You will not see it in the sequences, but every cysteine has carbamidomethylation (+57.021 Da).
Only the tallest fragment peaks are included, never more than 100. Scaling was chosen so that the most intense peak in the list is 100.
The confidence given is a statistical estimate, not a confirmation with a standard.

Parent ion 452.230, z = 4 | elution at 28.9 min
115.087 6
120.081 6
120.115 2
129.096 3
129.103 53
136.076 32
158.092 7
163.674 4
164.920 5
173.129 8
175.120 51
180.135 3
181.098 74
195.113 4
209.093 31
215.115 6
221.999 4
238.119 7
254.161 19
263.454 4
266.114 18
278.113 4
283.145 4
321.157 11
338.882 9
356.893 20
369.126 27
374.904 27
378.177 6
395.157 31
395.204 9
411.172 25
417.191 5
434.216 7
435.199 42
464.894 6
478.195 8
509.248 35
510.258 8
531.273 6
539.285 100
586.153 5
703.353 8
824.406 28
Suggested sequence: [+42.0106]-SPGETSKPRPFAGGGYR
ID confidence: 0.90
PTMs: acetylation on the N-terminus | Molecular formula: C79H120N24O25 | Calculated mass: 1804.8856 Da | Source protein: NSFL1 cofactor p47 (NSFL1C, Q9UNZ2) | Stretches of unproven order: S1-K7, P8-R9, P10-A12, G15-Y16
Labelled peaks:
imm(F) 120.08
imm(Y) 136.08
y(1)-NH3+ 158.09
y(1)+ 175.12
b(2)-H2O+ 209.09
int(PR) 254.16
b(3)-H2O+ 266.11
int(GGY) 278.11
y(2)-NH3+ 321.16
y(3)-NH3+ 378.18
b(4)-H2O+ 395.16
y(3)+ 395.20
y(4)-H2O+ 434.22
y(4)-NH3+ 435.20
y(5)+ 509.25
b(10)-H2O++ 531.27
y(10)++ 539.29
y(8)+ 824.41

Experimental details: Source organism: Homo sapiens. Digestion was done with trypsin. Precursor fragmentation: HCD.